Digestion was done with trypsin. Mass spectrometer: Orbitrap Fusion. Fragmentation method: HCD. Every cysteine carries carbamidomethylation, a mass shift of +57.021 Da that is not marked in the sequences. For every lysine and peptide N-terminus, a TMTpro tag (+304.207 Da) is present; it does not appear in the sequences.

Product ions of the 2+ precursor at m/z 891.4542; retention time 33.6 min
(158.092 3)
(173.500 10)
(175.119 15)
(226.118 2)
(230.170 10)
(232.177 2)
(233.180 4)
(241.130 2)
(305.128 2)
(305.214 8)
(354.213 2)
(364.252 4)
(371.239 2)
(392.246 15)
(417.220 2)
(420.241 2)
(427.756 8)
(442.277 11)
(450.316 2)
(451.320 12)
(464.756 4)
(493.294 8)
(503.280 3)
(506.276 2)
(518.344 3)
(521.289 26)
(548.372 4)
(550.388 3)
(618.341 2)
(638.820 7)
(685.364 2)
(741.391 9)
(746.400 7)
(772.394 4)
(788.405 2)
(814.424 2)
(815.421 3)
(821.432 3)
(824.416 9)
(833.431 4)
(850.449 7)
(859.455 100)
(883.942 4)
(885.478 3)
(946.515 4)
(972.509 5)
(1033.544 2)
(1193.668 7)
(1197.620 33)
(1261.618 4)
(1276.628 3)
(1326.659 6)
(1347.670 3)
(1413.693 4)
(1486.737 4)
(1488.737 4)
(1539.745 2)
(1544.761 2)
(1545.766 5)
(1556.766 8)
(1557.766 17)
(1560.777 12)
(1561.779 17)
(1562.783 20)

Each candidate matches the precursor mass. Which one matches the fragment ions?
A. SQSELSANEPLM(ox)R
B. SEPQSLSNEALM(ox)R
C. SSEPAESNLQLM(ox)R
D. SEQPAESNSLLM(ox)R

Option B: SEPQSLSNEALM(ox)R. Matched b and y ion counts: 3 for A, 12 for B, 3 for C and 6 for D.

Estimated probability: 99%
Ions assigned: [(158.092, "y(1)-NH3"), (175.119, "y(1)"), (305.128, "y(2)-NH3"), (305.214, "tag ion"), (364.252, "a(1)"), (371.239, "y(3)-CH4SO"), (392.246, "b(1)"), (442.277, "y(4)-CH4SO"), (493.294, "a(2)"), (503.280, "b(2)-H2O"), (506.276, "y(4)"), (521.289, "b(2)"), (618.341, "b(3)"), (685.364, "y(6)-CH4SO"), (746.400, "b(4)"), (772.394, "y(7)-CH4SO"), (815.421, "b(5)-H2O"), (833.431, "b(5)"), (859.455, "parent-CH4SO++"), (885.478, "y(8)-CH4SO"), (946.515, "b(6)"), (972.509, "y(9)-CH4SO"), (1033.544, "b(7)"), (1197.620, "y(11)-CH4SO"), (1261.618, "y(11)"), (1276.628, "b(9)"), (1326.659, "y(12)-CH4SO"), (1347.670, "b(10)")]